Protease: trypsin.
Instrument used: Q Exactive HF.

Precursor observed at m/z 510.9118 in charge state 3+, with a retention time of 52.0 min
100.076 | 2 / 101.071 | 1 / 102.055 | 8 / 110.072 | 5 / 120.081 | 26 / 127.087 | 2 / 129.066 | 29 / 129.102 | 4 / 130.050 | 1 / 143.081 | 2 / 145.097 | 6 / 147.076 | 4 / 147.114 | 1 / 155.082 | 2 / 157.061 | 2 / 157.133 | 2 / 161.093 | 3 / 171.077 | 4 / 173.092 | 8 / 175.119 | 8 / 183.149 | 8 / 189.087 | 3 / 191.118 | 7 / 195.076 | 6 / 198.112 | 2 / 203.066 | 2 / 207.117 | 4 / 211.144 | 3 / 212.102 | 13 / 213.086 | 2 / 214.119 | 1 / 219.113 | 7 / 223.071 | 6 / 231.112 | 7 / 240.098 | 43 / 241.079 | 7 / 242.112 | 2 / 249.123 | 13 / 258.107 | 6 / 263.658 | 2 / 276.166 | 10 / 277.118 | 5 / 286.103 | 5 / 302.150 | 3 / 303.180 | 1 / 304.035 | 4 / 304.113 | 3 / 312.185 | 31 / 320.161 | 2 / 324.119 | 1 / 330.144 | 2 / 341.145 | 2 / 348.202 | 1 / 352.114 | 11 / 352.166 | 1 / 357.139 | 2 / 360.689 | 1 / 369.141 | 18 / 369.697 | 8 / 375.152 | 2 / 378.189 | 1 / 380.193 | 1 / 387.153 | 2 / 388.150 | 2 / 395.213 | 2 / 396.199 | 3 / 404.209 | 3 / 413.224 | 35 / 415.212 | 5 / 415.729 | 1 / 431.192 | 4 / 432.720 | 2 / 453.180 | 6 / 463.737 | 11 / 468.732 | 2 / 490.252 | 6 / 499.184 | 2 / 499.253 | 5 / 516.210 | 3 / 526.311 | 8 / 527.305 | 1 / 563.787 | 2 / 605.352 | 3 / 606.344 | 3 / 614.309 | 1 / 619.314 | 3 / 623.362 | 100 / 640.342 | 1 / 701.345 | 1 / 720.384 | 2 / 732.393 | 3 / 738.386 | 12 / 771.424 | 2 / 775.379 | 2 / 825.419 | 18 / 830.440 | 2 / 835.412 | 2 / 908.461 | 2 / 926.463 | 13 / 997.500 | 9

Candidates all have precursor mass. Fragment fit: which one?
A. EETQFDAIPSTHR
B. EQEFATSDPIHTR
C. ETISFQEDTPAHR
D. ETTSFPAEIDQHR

B, that is, EQEFATSDPIHTR.

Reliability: high
Identified fragments: 623.362 y5, 240.098 b2-H2O, 413.224 y3, 312.185 y5++, 120.081 imm. F, 825.419 y7, 369.141 b3-H2O, 249.123 int. EF-CO, 926.463 y8, 738.386 y6, 463.737 y8++, 276.166 y2, 997.500 y9, 173.092 int. AT, 369.697 y6++, 175.119 y1, 183.149 int. PI-CO, 526.311 y4, 102.055 a1, 241.079 b2-NH3, 191.118 int. FA-CO, 219.113 int. FA, 258.107 b2, 145.097 int. AT-CO, 490.252 y9-H2O++, 286.103 int. TSD-H2O, 110.072 imm. H, 277.118 int. EF, 499.253 y9++, 171.077 int. TS-H2O, 207.117 y3++, 396.199 y3-NH3, 605.352 y5-H2O, 211.144 int. PI, 161.093 int. TS-CO, 302.150 int. FAT-H2O, 516.210 b4-H2O, 189.087 int. TS, 404.209 y7-H2O++, 304.113 int. TSD, 908.461 y8-H2O, 395.213 y3-H2O, 320.161 int. FAT, 387.153 b3, 203.066 int. SD, 155.082 int. AT-H2O, 563.787 y10-H2O++, 375.152 int. ATSD, 720.384 y6-H2O, 198.112 y3-H2O++, 263.658 y4++, 213.086 int. DP, 348.202 int. PIH, 701.345 y12++, 360.689 y6-H2O++, 303.180 y5-H2O++, 101.071 imm. Q